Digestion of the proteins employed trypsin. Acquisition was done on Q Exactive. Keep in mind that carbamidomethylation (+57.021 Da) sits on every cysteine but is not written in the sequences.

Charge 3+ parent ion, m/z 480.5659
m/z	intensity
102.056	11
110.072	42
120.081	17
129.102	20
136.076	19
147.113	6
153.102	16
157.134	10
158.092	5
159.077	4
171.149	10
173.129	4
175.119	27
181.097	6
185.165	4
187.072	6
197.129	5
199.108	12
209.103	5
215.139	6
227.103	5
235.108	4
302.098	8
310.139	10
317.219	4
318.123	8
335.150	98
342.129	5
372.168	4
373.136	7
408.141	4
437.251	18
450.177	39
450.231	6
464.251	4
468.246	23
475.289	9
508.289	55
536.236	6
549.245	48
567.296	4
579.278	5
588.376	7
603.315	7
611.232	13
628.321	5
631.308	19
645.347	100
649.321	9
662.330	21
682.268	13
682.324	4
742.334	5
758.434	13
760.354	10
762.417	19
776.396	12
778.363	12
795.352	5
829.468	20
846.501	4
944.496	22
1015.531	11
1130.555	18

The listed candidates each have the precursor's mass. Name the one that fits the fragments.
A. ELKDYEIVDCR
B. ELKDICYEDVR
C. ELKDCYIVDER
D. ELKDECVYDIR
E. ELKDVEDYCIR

A (ELKDYEIVDCR).

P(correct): 0.99
Assignments: a1 = 102.056 | Imm-Y = 136.076 | y1-NH3 = 158.092 | y1 = 175.119 | a2 = 215.139 | y2-NH3 = 318.123 | y2 = 335.150 | internal-DYE = 408.141 | y3 = 450.177 | b4-H2O = 468.246 | internal-KDYE = 536.236 | y4 = 549.245 | b5-H2O = 631.308 | b5 = 649.321 | y5 = 662.330 | b6-H2O = 760.354 | b6 = 778.363